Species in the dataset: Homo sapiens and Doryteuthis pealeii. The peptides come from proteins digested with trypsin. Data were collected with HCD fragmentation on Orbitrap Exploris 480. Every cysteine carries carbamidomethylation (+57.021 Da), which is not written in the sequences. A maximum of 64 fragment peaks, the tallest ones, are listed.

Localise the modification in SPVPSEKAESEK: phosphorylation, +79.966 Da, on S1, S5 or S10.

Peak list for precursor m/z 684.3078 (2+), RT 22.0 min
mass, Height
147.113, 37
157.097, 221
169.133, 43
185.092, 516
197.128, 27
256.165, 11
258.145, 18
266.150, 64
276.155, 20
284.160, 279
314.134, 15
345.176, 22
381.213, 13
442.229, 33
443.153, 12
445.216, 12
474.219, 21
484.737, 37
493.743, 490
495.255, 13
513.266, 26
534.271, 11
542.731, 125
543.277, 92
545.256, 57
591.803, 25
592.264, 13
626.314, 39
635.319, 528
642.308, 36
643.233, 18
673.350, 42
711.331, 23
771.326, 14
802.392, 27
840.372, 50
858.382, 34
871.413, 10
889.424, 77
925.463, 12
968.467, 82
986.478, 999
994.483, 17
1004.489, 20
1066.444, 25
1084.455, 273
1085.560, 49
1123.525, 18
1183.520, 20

The site is S10, that is, SPVPSEKAES(+79.97)EK. Evidence: y5 at 643.233, y6 at 771.326 and b9 at 925.463. Fits S10. Does not fit S5. There is a fit between b2 at 185.092, b3 at 284.160 and y9 at 1084.455 and S10, and none between b2 at 185.092, b3 at 284.160 and y9 at 1084.455 and S1.

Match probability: 99%
Peaks accounted for: 986.478 = y9-H3PO4 | 635.319 = precursor-H3PO4^2 | 185.092 = b2 | 493.743 = y9-H3PO4^2 | 284.160 = b3 | 1084.455 = y9 | 157.097 = a2 | 542.731 = y9^2 | 543.277 = y10-H3PO4^2 | 889.424 = y8-H3PO4 | 266.150 = b3-H2O | 545.256 = y5-H3PO4 | 169.133 = PV-CO internal | 673.350 = y6-H3PO4 | 147.113 = y1 | 642.308 = PSEKAE internal | 442.229 = PSEK internal | 802.392 = y7-H3PO4 | 197.128 = PV internal | 513.266 = PSEKA internal | 1066.444 = y9-H2O | 591.803 = y11-H3PO4^2 | 345.176 = y3-H3PO4 | 474.219 = y4-H3PO4 | 1183.520 = y10 | 276.155 = y2 | 643.233 = y5 | 1123.525 = b11-H3PO4 | 258.145 = y2-H2O | 994.483 = b10-H3PO4 | 314.134 = PSE internal | 771.326 = y6 | 381.213 = b4 | 592.264 = y10^2 | 925.463 = b9 | 445.216 = y8-H3PO4^2 | 443.153 = y3 | 256.165 = a3